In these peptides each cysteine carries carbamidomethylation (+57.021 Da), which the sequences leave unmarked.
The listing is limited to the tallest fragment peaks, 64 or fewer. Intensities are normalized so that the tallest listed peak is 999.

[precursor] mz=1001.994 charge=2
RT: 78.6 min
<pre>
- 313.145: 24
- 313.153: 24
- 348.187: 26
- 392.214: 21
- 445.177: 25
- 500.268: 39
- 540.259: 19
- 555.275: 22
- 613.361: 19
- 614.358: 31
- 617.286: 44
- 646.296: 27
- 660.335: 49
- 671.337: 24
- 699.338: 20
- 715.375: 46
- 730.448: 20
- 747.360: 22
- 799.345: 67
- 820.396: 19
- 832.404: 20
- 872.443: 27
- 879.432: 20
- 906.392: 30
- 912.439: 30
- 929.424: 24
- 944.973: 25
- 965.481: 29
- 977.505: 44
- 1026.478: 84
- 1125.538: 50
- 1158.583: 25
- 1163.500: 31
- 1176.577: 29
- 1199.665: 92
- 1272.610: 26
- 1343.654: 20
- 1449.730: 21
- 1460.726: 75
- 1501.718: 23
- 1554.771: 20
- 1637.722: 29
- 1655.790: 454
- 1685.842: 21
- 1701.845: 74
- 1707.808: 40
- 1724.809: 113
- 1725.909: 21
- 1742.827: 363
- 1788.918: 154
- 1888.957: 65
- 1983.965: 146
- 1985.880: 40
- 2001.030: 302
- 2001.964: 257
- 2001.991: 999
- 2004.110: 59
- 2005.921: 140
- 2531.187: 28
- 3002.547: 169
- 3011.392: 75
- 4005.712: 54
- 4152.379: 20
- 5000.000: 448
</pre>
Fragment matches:
313.153,internal PNT
348.187,b3
392.214,y4
555.275,y5
660.335,b6
799.345,y7
912.439,y8
977.505,b9
1026.478,y9
1125.538,y10
1272.610,y11
1343.654,y12
1655.790,y15
1724.809,y16-H2O
1742.827,y16
Match: FISPNTAFVNLEDYTSGK - 99%
Calculated monoisotopic mass: 2001.9684 Da; Share of listed intensity explained: 26%; Cleavages seen: 10 of 17; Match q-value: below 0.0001

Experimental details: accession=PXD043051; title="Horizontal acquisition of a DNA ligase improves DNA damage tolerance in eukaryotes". Sampled organism(s): Adineta vaga. Experimental condition: material: whole animal soluble protein extract. The enzyme used for digestion was trypsin. Which instrument? timsTOF Pro.